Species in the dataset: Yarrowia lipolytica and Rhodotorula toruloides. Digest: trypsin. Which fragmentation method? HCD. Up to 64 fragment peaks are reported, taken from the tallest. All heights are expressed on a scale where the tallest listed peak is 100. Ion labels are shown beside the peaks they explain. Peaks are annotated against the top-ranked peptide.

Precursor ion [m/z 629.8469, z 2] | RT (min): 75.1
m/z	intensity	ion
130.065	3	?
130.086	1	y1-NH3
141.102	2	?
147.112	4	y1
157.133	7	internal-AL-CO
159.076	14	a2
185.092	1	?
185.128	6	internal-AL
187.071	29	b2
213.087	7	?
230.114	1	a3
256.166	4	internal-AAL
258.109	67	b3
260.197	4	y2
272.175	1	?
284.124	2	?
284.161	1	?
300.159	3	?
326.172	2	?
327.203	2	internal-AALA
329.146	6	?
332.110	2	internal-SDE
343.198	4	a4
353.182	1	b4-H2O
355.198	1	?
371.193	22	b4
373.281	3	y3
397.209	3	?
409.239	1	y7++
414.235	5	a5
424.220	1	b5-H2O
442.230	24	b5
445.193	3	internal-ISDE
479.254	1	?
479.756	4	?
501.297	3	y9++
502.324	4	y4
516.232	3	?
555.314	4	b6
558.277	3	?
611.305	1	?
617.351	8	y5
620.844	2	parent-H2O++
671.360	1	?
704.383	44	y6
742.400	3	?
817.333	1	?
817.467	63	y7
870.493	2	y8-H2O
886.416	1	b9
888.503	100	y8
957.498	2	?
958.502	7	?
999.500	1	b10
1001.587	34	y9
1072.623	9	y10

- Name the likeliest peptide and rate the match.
  DAALAISDELLK - very strong

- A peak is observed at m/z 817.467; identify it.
  m/z 817.467 is assigned as y7, that is, the last 7 residues (ISDELLK), charge 1+.

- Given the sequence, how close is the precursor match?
  Using the theoretical m/z of 629.8481, one obtains an error of -1.9 ppm.

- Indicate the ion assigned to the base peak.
  The peak at m/z 888.503 belongs to y8, i.e. the last 8 residues (AISDELLK), charge 1+.

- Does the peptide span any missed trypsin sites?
  No, none.